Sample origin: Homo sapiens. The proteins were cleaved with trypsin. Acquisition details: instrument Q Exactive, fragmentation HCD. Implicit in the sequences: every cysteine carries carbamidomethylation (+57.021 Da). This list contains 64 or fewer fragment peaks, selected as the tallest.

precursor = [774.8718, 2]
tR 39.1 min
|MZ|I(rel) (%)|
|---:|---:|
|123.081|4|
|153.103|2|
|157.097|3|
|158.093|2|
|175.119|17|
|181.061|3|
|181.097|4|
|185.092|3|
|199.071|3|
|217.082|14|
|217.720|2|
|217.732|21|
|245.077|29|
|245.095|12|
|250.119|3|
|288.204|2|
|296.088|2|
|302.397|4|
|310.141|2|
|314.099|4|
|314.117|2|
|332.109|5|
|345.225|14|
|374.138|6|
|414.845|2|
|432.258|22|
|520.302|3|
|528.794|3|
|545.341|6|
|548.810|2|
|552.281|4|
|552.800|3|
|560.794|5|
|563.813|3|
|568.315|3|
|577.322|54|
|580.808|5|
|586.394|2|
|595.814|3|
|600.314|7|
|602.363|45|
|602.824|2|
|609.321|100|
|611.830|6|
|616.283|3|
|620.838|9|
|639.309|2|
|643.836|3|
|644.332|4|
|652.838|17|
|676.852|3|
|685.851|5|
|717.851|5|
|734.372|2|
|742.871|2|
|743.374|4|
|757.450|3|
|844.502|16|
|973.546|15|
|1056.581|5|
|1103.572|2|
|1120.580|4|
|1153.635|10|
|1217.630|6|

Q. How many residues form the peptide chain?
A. Its length is 13 residues.

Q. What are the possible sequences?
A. DESPM(+15.99)EK(+114.04)GLSGLR
Reliability: near certain

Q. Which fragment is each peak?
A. internal SP-CO (157.097); y1-NH3 (158.093); y1 (175.119); internal SP (185.092); a2 (217.082); b2 (245.077); internal PM(+15.99) (245.095); y2 (288.204); b3-H2O (314.099); b3 (332.109); y3 (345.225); internal PM(+15.99)E (374.138); y4 (432.258); y9-CH4SO 2+ (528.794); y5 (545.341); y9-NH3 2+ (552.281); y9 2+ (560.794); y10-CH4SO 2+ (577.322); y10-H2O 2+ (600.314); y6 (602.363); y10 2+ (609.321); y11-CH4SO 2+ (620.838); y11-H2O 2+ (643.836); y11 2+ (652.838); p-CH4SO 2+ (742.871); p-CH4SO 2+ isotope (743.374); y7 (844.502); y8 (973.546); y9-CH4SO (1056.581); y9 (1120.580); y10-CH4SO (1153.635); y10 (1217.630)

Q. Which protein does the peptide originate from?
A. Glycerol-3-phosphate acyltransferase 3 (GPAT3, Q53EU6), residues 75 to 87.

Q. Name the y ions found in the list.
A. y1, y2, y3, y4, y5, y6, y7, y8, y9, y10 and y11.